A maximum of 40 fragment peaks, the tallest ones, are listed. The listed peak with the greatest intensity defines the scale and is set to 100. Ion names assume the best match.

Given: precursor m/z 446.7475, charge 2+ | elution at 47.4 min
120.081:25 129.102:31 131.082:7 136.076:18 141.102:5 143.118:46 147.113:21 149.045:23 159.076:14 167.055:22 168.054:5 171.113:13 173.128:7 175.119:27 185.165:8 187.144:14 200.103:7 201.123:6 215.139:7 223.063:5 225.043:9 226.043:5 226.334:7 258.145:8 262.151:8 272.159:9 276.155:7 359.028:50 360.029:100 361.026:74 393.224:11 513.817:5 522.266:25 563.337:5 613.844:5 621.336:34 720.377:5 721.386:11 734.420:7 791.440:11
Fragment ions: immonium F = 120.08, a2 = 131.08, b2 = 159.08, y1 = 175.12, b3 = 272.16, y3 = 393.22, y4 = 522.27, y5 = 621.34, y6 = 734.42, y7 = 791.44
Best hit: TGLVEFAR, probability 0.99
Formula: C40H65N11O12
Calculated monoisotopic mass: 891.4814 Da
Matched intensity: 24%
Bond coverage: 6 of 7
Source protein: Bifunctional purine biosynthesis protein ATIC (Atic, O35567)
Position in protein: 15-22
Precursor neutral mass: 891.480 Da

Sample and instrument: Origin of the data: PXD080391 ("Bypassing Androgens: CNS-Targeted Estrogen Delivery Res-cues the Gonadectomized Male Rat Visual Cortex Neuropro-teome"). The sample under study is from Rattus norvegicus. Experimental condition: strain: Brown Norway; material: visual cortex; treatment: orchiectomy. Protease: trypsin. What were the spectra measured on? Orbitrap Exploris 480.